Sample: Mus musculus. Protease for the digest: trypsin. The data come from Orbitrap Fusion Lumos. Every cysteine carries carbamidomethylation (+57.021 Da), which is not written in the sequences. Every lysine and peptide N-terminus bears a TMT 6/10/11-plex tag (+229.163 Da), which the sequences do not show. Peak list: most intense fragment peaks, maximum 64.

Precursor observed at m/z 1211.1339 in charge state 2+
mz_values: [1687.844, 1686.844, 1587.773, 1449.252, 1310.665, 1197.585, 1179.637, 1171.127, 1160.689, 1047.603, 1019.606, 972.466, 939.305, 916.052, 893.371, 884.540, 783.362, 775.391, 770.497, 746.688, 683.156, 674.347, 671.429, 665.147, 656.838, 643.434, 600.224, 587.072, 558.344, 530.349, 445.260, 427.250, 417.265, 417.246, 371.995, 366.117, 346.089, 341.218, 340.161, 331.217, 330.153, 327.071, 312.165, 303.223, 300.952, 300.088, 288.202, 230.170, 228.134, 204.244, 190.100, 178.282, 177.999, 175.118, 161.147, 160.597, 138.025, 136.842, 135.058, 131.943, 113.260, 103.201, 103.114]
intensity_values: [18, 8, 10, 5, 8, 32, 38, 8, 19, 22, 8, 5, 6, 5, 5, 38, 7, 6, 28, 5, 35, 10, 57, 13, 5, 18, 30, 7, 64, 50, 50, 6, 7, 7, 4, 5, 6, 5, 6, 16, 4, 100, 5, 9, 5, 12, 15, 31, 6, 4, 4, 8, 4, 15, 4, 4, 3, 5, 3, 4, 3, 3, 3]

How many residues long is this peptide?
18 residues long.

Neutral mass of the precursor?
Subtract 1.00728 from the m/z and multiply the result by 2: 2420.253 Da.

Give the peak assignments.
- y1, 175.118
- y2, 288.202
- y3, 417.246
- y5, 674.347
- y6, 775.391
- b1, 331.217
- b2, 445.260
- b3, 558.344
- b4, 671.429
- b5, 770.497
- b6, 884.540
- b7, 1047.603
- b8, 1160.689
- y10-64, 1197.585
- y11-64, 1310.665
- y13-64, 1587.773
- y14-64, 1686.844
- b2-18, 427.250
- a1, 303.223
- a2, 417.265
- a3, 530.349
- a4, 643.434
- a7, 1019.606
- internal NL, 228.134
- internal PQN, 340.161
- internal NLI, 341.218
- whole tag, 230.170

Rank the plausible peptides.
1) TNLIVNYLPQNM[Oxidation]TQEELR (very strong, 99%)

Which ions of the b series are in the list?
b1, b2, b3, b4, b5, b6, b7 and b8.

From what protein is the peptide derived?
ELAV-like protein 1 (Elavl1, P70372), residues 20 to 37.